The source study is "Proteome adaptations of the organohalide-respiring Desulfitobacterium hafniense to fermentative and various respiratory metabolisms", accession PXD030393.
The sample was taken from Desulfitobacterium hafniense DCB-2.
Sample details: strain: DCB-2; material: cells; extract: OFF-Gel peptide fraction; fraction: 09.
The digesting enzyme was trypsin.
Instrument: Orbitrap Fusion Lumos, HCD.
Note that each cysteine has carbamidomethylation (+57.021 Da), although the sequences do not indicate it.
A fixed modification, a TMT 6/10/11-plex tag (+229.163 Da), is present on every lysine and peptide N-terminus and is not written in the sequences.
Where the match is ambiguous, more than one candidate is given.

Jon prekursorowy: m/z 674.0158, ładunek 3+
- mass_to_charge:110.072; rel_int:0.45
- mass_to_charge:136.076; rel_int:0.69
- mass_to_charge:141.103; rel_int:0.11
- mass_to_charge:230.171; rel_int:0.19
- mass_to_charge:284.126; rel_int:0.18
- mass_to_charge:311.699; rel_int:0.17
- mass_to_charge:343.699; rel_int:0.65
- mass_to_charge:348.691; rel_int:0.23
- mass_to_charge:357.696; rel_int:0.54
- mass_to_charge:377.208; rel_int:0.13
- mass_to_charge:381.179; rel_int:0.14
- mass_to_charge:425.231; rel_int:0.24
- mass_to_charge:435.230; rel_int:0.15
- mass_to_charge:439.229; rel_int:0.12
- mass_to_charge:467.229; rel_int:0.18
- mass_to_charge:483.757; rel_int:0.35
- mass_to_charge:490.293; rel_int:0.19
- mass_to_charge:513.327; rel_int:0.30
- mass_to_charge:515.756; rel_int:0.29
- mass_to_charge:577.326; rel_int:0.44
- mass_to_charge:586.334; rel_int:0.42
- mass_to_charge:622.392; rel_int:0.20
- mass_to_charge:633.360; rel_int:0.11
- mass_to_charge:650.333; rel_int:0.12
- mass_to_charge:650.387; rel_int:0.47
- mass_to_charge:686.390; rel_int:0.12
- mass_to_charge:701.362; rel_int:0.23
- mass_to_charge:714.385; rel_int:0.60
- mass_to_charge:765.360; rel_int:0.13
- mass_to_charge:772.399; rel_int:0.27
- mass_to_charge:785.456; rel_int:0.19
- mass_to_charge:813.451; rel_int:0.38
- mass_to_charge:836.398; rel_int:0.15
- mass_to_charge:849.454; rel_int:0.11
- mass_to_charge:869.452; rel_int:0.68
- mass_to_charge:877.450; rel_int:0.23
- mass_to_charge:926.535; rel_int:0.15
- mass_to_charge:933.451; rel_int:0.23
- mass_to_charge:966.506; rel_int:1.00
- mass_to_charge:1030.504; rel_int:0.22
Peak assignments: 110.072 [immonium H] | 136.076 [immonium Y] | 230.171 [cleaved tag] | 284.126 [int. PAD] | 348.691 [b4-H2O++] | 357.696 [b4++] | 377.208 [b1] | 381.179 [int. PPAD] | 435.230 [y9-CH4SO++] | 439.229 [b5++] | 467.229 [y9++] | 483.757 [y10-CH4SO++] | 490.293 [b2] | 513.327 [b3-CH4SO] | 515.756 [y10++] | 577.326 [b3] | 586.334 [y6-CH4SO] | 650.333 [y6] | 650.387 [b4-CH4SO] | 686.390 [a4] | 701.362 [y7-CH4SO] | 714.385 [b4] | 765.360 [y7] | 772.399 [y8-CH4SO] | 813.451 [b5-CH4SO] | 836.398 [y8] | 849.454 [a5] | 869.452 [y9-CH4SO] | 877.450 [b5] | 926.535 [b6-CH4SO] | 933.451 [y9] | 966.506 [y10-CH4SO] | 1030.504 [y10]
Candidates:
  M(ox)LSHYIPPADATVM(ox)GR - 0.99
Modifications: oxidation on M1 and oxidation on M14
Formula: C85[13C]4H143N22[15N]O26S2
Bond coverage: 10 of 15
Protein match: Glutamyl-tRNA(Gln) amidotransferase subunit A (gatA, B8FXM3)
Organism: Desulfitobacterium hafniense
Order not shown by the fragments: A11-R16